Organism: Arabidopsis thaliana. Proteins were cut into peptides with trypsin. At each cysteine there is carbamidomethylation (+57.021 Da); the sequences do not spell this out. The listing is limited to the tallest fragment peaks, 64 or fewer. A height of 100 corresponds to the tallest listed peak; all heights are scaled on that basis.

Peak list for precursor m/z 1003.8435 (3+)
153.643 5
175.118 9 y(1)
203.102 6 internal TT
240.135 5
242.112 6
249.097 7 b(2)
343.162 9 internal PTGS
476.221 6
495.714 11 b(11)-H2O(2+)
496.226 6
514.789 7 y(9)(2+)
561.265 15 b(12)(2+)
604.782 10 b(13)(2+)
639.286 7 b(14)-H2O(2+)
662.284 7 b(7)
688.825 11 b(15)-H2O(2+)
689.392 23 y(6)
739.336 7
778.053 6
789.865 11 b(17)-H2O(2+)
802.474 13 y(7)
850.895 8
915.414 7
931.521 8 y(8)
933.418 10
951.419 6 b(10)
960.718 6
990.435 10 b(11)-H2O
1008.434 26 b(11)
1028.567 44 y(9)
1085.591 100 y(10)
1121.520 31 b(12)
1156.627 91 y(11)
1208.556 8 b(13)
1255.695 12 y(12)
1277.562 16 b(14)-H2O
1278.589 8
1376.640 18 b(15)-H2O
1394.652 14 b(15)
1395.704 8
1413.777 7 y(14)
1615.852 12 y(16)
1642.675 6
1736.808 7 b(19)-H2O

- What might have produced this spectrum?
  [Gln->pyro-Glu]-QHPTGSASTTGISSVTTGTVAGPEITQSVVR
Confidence: 99%

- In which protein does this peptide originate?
  Calcium-binding EF hand family protein (AN1_LOCUS2300, A0A654ECX6), residues 311 to 341 (other genes whose proteins hold it: 4).